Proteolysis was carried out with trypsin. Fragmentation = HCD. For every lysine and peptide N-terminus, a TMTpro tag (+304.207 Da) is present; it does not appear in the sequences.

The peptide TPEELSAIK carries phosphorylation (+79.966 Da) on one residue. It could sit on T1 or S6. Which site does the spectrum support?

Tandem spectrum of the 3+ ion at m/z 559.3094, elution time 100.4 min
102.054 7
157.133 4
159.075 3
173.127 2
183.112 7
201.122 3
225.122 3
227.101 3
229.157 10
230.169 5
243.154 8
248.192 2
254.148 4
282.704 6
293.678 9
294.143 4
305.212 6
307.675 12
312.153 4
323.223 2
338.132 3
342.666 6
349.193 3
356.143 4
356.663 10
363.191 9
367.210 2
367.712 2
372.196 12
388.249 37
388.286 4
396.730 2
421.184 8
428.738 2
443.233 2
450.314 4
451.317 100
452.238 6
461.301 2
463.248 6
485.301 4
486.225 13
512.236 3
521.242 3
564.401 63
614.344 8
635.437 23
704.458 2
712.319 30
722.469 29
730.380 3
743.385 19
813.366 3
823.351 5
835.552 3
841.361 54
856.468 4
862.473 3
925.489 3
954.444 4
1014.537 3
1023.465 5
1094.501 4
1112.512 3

Site: T1. Peptide: T[+79.9663]PEELSAIK. For b(3)+ at 712.319, y(4)+ at 722.469 and b(4)+ at 841.361, T1 gives a match and placement on S6 gives none.

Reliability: very high, 99%
Assignments:
451.317: y(1)+ +K
564.401: y(2)+ +I
282.704: y(2)++
635.437: y(3)+ +A
722.469: y(4)+ +S
835.552: y(5)+ +L
486.225: b(1)+ +T[+79.9663]
712.319: b(3)+ +PE
841.361: b(4)+ +E
954.444: b(5)+ +L
1112.512: b(7)+ +SA
704.458: y(4)-H2O+
485.301: b(2)-H3PO4+
614.344: b(3)-H3PO4+
743.385: b(4)-H3PO4+
823.351: b(4)-H2O+
856.468: b(5)-H3PO4+
1023.465: b(6)-H2O+
1014.537: b(7)-H3PO4+
1094.501: b(7)-H2O+
813.366: a(4)+
159.075: int(SA)
173.127: int(LS-CO)
183.112: int(LS-H2O)
201.122: int(LS)
227.101: int(PE)
338.132: int(PEE-H2O)
356.143: int(PEE)
102.054: immonium E
305.212: tag ion